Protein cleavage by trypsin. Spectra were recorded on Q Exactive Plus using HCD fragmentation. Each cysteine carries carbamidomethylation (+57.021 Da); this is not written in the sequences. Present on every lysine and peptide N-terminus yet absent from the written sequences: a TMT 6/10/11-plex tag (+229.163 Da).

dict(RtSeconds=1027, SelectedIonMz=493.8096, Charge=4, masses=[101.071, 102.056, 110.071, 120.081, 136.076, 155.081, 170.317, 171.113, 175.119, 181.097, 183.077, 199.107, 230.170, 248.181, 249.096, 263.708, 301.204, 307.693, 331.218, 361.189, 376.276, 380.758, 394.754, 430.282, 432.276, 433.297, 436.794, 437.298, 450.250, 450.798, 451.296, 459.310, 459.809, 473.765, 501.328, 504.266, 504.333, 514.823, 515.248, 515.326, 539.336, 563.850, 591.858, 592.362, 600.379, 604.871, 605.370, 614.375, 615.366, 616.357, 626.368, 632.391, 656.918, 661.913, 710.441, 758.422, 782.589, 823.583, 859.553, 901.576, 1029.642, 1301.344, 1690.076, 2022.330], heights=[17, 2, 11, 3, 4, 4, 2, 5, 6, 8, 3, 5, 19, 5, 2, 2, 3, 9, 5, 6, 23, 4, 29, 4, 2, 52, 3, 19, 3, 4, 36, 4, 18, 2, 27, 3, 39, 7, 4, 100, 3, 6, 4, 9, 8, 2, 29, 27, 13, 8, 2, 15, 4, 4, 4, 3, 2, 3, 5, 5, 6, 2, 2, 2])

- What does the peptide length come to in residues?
  Number of residues: 12.

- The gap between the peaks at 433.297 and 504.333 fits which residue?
  Measured gap 71.036 versus residue mass 71.037: a match to alanine (A).

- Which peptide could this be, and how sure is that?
  KSNLQPTLQAGK (0.99)

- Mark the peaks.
  101.071 (imm Q); 171.113 (internal-PT-CO); 181.097 (internal-PT-H2O); 199.107 (internal-PT); 230.170 (cleaved tag); 376.276 (y1); 394.754 (b3++); 433.297 (y2); 451.296 (b4++); 504.333 (y3); 515.326 (b5++); 563.850 (b6++); 605.370 (b7-H2O++); 614.375 (b7++); 615.366 (y4-NH3); 632.391 (y4); 661.913 (b8-H2O++); 901.576 (b4); 1029.642 (b5)

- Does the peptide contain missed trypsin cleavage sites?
  The count is 1, after K1.

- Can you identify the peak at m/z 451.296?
  m/z 451.296: b4++, the first 4 residues (KSNL), charge 2+.

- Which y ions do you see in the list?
  y1, y2, y3 and y4.

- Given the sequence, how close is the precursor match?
  The expected m/z is 493.8094, making the error +0.4 ppm.